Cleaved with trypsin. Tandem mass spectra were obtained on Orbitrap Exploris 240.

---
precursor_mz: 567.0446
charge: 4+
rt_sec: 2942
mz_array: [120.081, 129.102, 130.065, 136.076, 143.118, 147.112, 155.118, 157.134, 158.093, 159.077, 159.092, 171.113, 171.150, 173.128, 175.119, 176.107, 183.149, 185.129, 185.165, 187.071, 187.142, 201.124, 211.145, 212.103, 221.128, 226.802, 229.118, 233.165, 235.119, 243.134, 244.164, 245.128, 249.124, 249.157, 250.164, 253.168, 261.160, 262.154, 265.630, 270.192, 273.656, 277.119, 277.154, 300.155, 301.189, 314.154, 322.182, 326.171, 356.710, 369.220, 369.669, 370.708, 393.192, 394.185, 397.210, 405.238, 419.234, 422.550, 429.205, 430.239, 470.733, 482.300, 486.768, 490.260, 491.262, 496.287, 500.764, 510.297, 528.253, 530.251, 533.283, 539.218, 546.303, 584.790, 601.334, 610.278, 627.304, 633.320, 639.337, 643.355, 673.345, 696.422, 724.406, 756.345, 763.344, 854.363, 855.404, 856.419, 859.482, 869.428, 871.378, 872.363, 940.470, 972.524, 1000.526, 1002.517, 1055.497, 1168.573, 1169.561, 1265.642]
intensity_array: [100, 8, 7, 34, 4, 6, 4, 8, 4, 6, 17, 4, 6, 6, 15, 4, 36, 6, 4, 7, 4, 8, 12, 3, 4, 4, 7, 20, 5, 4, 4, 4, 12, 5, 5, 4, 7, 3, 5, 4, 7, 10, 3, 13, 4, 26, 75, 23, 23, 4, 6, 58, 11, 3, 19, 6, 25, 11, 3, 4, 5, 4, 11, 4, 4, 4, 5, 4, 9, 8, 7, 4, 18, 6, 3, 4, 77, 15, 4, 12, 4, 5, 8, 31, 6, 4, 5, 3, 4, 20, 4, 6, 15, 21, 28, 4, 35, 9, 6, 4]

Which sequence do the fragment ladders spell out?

The precursor has m/z 567.0446 and charge 4+, which gives a neutral mass of 2264.149 Da.

y series, read from the C-terminus, starting from water plus a proton (19.018):
y1 175.119: +156.101 = R
y2 262.154: +87.035 = S
y3 393.192: +131.038 = M
y4 530.251: +137.059 = H
y5 627.304: +97.053 = P
y6 756.345: +129.041 = E
y7 869.428: +113.083 = L/I
y8 940.470: +71.042 = A
y9 1055.497: +115.027 = D
y10 1168.573: +113.076 = L/I
y11 1265.642: +97.069 = P
Going from the last y ion to the whole peptide (MH+): 999.51 = a gap, left open

Series: b; read from: N-terminus; start: a proton (1.007):
b2 277.119: +276.112 = a gap that could be E + F
b4 546.303: +269.184 = a gap that could be L/I + R
b5 643.355: +97.052 = P
b? 1000.526: +357.171 = a gap, left open

So far the sequence reads <gap 276.112><gap 269.184>P<gap 357.171>PLDALEPHMSR, with masses in place of the unread parts. Read L as L or I.

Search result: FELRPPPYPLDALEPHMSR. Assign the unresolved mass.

- FE: calculated 276.111, observed 276.112
- LR: calculated 269.185, observed 269.184
- PPY: calculated 357.169, observed 357.171
Peptide mass: 2264.141 Da (calculated).

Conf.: 99%
Ion assignments:
120.081	F immonium
136.076	Y immonium
157.134	internal AL-CO
158.093	y1-NH3
159.077	internal DA-CO
175.119	y1
183.149	internal PL-CO
185.129	internal AL
187.071	internal DA
201.124	internal LD-CO
211.145	internal PL
229.118	internal LD
235.119	internal PH
243.134	internal EL
245.128	y2-NH3
249.124	a2
262.154	y2
265.630	y4++
270.192	internal LR
273.656	b4++
277.119	b2
300.155	internal LDA
314.154	y5++
322.182	b5++
326.171	internal PLD
369.669	y6-H2O++
370.708	b6++
393.192	y3
397.210	internal PLDA
419.234	b7++
422.550	y11+++
470.733	y8++
496.287	internal ELRP
500.764	b8++
510.297	internal PLDAL
528.253	y9++
530.251	y4
546.303	b4
584.790	y10++
610.278	y5-NH3
627.304	y5
633.320	y11++
639.337	internal PLDALE
643.355	b5
756.345	y6
869.428	y7
940.470	y8
1000.526	b8
1002.517	b17++
1055.497	y9
1168.573	y10
1265.642	y11